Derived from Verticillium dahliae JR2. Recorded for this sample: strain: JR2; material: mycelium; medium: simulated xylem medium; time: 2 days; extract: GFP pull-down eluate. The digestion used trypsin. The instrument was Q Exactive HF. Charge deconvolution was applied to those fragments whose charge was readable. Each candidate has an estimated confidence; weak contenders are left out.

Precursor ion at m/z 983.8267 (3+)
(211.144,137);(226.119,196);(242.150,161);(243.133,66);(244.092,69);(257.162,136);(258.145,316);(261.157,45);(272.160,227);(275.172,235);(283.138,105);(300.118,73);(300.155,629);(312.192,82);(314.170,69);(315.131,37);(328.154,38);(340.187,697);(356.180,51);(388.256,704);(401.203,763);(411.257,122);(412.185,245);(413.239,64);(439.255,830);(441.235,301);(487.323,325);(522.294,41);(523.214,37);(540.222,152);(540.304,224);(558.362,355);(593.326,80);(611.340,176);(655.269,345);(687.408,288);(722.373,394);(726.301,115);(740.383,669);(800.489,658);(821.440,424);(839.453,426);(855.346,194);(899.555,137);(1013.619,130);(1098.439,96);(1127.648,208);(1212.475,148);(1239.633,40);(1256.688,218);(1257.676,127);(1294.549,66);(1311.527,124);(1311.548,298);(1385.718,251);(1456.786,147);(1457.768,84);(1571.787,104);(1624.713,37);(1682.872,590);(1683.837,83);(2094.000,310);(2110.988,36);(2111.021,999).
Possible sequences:
* (+57.02)-LETPIEVPQGEQDAEENNVLEAVLQK, probability 0.60
* LE(+57.02)TPIEVPQGEQDAEENNVLEAVLQK, probability 0.10
Localization is not certain.
Observed mass: 2948.458 Da
Peak labels (best match): internal PI = 211.144, internal PQ = 226.119, internal LQ = 242.150, internal IE = 243.133, internal QD = 244.092, y2-H2O+ = 257.162, y2-NH3+ = 258.145, a2+ = 272.160, y2+ = 275.172, internal PQG = 283.138, b2+ = 300.155, internal TPI = 312.192, internal LEA = 314.170, internal QGE = 315.131, internal PIE = 340.187, y3+ = 388.256, b3+ = 401.203, internal PQGE = 412.185, internal VLEA = 413.239, internal PIEV = 439.255, internal ETPI = 441.235, y4+ = 487.323, y5+ = 558.362, b5-H2O+ = 593.326, b5+ = 611.340, internal PQGEQD = 655.269, y6+ = 687.408, b6-H2O+ = 722.373, b6+ = 740.383, y7+ = 800.489, b7-H2O+ = 821.440, b7+ = 839.453, y8+ = 899.555, y10+ = 1127.648, y11+ = 1256.688, y12+ = 1385.718, y13+ = 1456.786, y14+ = 1571.787, y19-NH3+ = 2094.000, y19+ = 2111.021